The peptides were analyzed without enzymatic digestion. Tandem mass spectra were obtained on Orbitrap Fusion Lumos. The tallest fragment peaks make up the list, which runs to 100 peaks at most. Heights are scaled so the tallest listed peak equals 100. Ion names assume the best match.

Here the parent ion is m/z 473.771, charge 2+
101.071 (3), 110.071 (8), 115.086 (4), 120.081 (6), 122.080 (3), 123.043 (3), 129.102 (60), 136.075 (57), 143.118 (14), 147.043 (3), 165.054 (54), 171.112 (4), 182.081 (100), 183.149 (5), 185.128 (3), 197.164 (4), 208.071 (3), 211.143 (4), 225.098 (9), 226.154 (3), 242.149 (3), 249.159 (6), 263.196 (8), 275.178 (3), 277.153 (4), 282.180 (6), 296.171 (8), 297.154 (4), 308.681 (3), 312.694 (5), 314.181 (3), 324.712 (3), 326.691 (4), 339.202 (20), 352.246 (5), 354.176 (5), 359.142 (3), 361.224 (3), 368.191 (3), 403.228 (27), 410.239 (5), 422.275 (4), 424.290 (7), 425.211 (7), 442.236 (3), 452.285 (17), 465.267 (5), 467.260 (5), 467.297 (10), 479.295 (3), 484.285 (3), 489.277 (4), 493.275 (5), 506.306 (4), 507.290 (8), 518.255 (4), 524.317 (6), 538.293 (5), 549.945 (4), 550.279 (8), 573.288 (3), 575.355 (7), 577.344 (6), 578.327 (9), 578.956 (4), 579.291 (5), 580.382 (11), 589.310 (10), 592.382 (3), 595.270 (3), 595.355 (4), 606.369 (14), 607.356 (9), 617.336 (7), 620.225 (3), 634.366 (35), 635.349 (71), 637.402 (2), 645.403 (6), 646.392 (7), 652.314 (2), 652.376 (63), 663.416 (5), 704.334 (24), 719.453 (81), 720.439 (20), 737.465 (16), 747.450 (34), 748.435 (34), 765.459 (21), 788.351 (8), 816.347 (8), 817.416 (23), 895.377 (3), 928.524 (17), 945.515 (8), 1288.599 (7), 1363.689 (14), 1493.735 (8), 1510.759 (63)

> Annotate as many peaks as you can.
y1 +Y (182.081) | b3 +QGK (314.181) | b5 +PL (524.317) | b6 +A (595.355) | b7 +G (652.376) | b7++ (326.691) | b8 +I (765.459) | y2-H2O (277.153) | b3-H2O (296.171) | b3-NH3 (297.154) | b5-H2O (506.306) | b5-NH3 (507.290) | b6-H2O (577.344) | b6-NH3 (578.327) | b7-H2O (634.366) | b7-NH3 (635.349) | b8-H2O (747.450) | b8-NH3 (748.435) | a1 (101.071) | a8 (737.465) | int. LAG (242.149) | int. PLA (282.180) | int. PLAG (339.202) | int. PLAGI (452.285) | imm(Y) (136.075)

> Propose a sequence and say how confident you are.
QGKPLAGIY [confident]